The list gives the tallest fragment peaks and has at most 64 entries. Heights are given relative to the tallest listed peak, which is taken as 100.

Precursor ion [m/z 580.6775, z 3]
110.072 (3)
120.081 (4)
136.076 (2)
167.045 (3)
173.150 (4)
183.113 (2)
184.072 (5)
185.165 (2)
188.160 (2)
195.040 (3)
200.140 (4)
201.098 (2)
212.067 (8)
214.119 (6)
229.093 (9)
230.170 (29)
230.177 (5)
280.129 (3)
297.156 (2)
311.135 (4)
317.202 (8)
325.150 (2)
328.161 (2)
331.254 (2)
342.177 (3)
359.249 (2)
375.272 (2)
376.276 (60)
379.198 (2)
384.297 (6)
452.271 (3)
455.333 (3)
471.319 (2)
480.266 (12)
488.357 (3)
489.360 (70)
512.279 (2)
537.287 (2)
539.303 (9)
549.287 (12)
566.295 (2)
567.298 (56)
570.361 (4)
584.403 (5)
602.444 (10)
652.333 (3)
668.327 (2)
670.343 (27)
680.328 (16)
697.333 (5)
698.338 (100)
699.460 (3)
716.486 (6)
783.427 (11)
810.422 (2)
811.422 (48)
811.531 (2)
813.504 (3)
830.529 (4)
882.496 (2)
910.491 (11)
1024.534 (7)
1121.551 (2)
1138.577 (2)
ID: [TMT6plex]-SYSMIVNNLLK[TMT6plex]
Confidence in the match: almost certain
Other possibilities: -
Theoretical neutral mass: 1739.0057 Da; Error: +2.8 ppm; Matched intensity: 84%; Cleavages seen: 10 of 10; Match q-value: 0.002; From protein: Calcyclin-binding protein (CACYBP, Q9HB71); Taxon: Homo sapiens; Measured neutral mass: 1739.011 Da
Identified fragments:
376.276	y1 +K[TMT6plex]
489.360	y2 +L
602.444	y3 +L
716.486	y4 +N
830.529	y5 +N
317.202	b1 +[TMT6plex]-S
480.266	b2 +Y
567.298	b3 +S
698.338	b4 +M
811.422	b5 +I
910.491	b6 +V
1024.534	b7 +N
1138.577	b8 +N
359.249	y1-NH3
699.460	y4-NH3
813.504	y5-NH3
549.287	b3-H2O
680.328	b4-H2O
1121.551	b8-NH3
452.271	a2
539.303	a3
670.343	a4
783.427	a5
882.496	a6
201.098	internal NN-CO
214.119	internal VN
229.093	internal NN
328.161	internal VNN
342.177	internal NNL
136.076	immonium Y
230.170	cleaved tag

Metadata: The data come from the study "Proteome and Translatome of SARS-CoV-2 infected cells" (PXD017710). The sample originates from Homo sapiens. Digest: trypsin. Which instrument and fragmentation? Q Exactive HF and HCD.